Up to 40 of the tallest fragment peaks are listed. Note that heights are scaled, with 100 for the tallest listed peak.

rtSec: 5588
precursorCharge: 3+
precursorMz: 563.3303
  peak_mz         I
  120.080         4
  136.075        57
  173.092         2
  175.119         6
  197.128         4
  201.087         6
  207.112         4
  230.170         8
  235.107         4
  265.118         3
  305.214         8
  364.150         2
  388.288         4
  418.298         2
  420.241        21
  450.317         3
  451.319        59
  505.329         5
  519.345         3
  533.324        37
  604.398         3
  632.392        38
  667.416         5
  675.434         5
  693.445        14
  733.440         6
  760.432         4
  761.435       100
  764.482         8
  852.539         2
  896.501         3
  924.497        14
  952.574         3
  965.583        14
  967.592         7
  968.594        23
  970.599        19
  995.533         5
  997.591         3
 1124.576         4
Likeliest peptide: [TMTpro]-DIVEYAELK[TMTpro], 0.99
Modifications: a TMTpro tag on the N-terminus and a TMTpro tag on K9
Mass error: +0.1 ppm
Bonds covered: 8 of 8
Source protein: Cytoplasmic FMR1-interacting protein 1 (Cyfip1, Q7TMB8)
Residues: 982-990
Peaks accounted for: b4 (761.435), y1 (451.319), Imm-Y (136.075), b3 (632.392), b2 (533.324), b1 (420.241), y3 (693.445), b5 (924.497), whole tag (305.214), y4 (764.482), a4 (733.440), AE internal (201.087), b6 (995.533), y3-H2O (675.434), a2 (505.329), YA-CO internal (207.112), YA internal (235.107), b7 (1124.576), a5 (896.501), a3 (604.398), AE-CO internal (173.092), EYA internal (364.150)

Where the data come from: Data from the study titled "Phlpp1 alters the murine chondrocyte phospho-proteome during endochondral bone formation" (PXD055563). Organism of origin: Mus musculus. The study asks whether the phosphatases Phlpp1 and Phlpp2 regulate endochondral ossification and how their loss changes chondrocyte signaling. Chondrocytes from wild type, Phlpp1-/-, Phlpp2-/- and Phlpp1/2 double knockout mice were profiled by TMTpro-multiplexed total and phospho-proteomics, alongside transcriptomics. The proteins were cleaved with trypsin. Data were collected on Orbitrap Fusion Lumos.